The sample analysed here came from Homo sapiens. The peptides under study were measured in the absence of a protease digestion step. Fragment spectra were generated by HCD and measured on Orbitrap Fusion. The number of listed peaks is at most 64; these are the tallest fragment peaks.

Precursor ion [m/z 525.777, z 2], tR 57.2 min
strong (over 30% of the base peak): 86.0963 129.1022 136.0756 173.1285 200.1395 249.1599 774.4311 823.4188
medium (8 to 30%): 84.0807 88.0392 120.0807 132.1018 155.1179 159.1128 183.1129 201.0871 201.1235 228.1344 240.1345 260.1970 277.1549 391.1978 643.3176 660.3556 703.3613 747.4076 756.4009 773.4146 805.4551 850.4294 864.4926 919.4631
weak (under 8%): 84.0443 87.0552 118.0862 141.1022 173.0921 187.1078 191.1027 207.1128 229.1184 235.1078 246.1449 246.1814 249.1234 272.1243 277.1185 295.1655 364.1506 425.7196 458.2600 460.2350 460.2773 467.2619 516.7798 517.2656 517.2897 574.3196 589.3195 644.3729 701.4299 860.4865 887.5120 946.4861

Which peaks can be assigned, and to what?
y1 (132.10); y2 (260.20); y4 (460.28); y5 (589.32); y5++ (295.17); y6 (660.36); y7 (823.42); b2 (228.13); b3 (391.20); b8++ (460.24); a1 (87.06); a2 (200.14); p-NH3++ (517.27); internal AE-CO (173.09); internal AE (201.09); internal YA-CO (207.11); internal YA (235.11); internal LY-CO (249.16); internal AEA (272.12); internal LY (277.15); internal YAE (364.15); E-H2O immonium (84.04); K-NH3 immonium (84.08); L/I immonium (86.10); Y immonium (136.08)

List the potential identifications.
#1 NLYAEAEKL 0.99

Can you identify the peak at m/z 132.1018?
The peak at m/z 132.1018 belongs to y1, i.e. the last residue (L), charge 1+.

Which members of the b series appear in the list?
b2, b3 and b8.